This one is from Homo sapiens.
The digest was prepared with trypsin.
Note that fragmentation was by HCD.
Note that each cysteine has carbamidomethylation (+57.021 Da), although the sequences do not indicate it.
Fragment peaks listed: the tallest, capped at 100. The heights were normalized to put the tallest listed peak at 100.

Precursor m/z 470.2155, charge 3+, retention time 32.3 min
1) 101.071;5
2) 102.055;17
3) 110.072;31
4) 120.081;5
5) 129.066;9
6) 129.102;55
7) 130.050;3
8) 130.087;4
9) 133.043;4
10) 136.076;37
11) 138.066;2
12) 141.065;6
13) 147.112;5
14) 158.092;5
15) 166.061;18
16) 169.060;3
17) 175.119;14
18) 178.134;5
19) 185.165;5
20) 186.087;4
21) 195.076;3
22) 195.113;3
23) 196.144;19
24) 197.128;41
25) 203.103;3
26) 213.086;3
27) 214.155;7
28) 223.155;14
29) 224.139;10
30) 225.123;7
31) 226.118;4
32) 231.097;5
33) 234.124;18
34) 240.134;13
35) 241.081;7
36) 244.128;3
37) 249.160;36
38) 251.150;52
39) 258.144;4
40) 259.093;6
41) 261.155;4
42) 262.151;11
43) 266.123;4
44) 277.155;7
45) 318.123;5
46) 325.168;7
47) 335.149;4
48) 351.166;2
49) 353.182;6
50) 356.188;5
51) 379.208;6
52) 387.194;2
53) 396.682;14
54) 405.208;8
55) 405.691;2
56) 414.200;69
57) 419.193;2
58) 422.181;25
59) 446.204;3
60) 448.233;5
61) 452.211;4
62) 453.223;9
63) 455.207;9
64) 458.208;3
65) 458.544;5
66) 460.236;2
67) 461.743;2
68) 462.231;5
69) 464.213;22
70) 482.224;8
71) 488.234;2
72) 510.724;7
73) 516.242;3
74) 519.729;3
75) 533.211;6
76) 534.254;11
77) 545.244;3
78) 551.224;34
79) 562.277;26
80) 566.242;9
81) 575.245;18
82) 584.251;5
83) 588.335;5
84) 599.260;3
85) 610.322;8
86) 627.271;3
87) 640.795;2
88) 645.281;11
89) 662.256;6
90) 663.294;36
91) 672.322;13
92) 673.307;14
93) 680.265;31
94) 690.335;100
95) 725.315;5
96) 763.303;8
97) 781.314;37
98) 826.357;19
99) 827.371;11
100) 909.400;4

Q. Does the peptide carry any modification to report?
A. No modifications to list.

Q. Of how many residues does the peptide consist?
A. A total of 11 residues.

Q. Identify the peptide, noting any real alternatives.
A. QLEEKTEECSR
Confidence in the match: 99%

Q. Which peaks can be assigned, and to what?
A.
m/z 781.314: y6
m/z 551.224: y4
m/z 680.265: y5
m/z 422.181: y3
m/z 464.213: precursor-18^3
m/z 575.245: y9-18^2
m/z 102.055: immonium E
m/z 175.119: y1
m/z 262.151: y2
m/z 224.139: b2-18
m/z 455.207: y7^2
m/z 482.224: b4-18
m/z 763.303: y6-18
m/z 610.322: b5-18
m/z 214.155: a2
m/z 225.123: b2-17
m/z 510.724: y8-18^2
m/z 662.256: y5-18
m/z 533.211: y4-18
m/z 353.182: b3-18
m/z 584.251: y9^2
m/z 158.092: y1-17
m/z 101.071: a1
m/z 356.188: b6-18^2
m/z 133.043: immonium C(cam)
m/z 519.729: y8^2
m/z 446.204: y7-18^2
m/z 488.234: int(EEKT)
m/z 640.795: y10^2

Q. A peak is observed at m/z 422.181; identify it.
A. m/z 422.181 is y3: the last 3 residues (CSR), charge 1+.

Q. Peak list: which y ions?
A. y1, y2, y3, y4, y5, y6, y7, y8, y9 and y10.